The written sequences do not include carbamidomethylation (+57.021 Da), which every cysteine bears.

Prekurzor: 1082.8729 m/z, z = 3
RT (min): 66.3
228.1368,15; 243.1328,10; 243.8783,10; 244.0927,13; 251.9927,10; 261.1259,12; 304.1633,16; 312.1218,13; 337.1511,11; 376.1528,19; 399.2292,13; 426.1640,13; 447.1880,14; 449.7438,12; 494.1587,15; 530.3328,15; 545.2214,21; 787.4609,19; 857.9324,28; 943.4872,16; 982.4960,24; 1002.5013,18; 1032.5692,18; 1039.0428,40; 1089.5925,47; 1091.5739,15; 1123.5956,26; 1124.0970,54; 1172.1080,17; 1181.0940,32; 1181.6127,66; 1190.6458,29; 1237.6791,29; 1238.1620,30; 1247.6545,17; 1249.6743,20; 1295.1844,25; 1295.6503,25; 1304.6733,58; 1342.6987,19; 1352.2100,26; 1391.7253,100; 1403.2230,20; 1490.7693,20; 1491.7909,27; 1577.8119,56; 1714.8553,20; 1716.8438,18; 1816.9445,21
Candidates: {"EAENTNNLDGILFTHSVSGGTGSGTGSLLLER": "90%"}
Modified residues: none
Formula: C136H220N40O52
Theoretical neutral mass: 3245.5800 Da
Precursor error: +5.2 ppm
Intensity explained: 56%
Backbone bonds with an ion: 15 of 31
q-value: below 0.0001
Precursor neutral mass: 3245.597 Da
Residues whose order the peaks leave open: E1-T5, N6-L8, G10-T14, S23-T25, G26-L28, E31-R32
Marked peaks: [(1391.73, "y15"), (1304.67, "y14"), (1577.81, "y17"), (1124.10, "y23^2 iso1"), (1089.59, "y11"), (1181.09, "y24^2"), (1190.65, "y12"), (857.93, "y18^2"), (1123.60, "y23^2"), (545.22, "b5"), (1490.77, "y16"), (1714.86, "y18"), (1342.70, "y27-18^2"), (787.46, "y7"), (1032.57, "y10"), (1172.11, "y24-18^2"), (1247.65, "y13"), (304.16, "y2"), (530.33, "y4"), (244.09, "internal EN"), (399.23, "y3-18"), (426.16, "b4-18"), (312.12, "b3-18"), (243.13, "internal LE")]

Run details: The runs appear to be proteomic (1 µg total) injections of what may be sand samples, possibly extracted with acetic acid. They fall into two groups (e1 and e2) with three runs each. Peptides were generated by digestion with trypsin. Fragmentation was carried out by HCD.